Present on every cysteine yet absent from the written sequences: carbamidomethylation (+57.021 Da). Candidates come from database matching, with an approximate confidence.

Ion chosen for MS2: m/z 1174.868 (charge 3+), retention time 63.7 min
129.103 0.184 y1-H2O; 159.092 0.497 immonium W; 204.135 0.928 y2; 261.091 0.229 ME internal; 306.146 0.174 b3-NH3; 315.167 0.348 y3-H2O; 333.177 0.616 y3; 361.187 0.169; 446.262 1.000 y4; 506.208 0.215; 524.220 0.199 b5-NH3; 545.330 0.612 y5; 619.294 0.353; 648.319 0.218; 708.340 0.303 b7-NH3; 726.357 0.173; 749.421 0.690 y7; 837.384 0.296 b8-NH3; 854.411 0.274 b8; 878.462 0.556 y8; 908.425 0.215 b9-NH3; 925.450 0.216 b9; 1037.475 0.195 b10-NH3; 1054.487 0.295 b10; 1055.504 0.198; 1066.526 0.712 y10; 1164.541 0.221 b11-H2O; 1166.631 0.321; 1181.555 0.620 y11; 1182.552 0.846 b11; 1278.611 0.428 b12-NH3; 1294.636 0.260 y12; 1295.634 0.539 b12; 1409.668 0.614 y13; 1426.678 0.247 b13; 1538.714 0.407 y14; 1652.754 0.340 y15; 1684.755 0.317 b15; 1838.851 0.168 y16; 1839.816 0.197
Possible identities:
1) QPPMSLAEAEQLMEEWNEDLDGMEGFVLEGK, confident, 99%
Calculated mass: 3521.5677 Da | Share of listed intensity explained: 88% | Protein: Protein flightless-1 homolog (FLII, Q13045) | Observed mass: 3521.582 Da

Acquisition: Sample organism: Homo sapiens. The protease here was trypsin. Fragmentation method: HCD.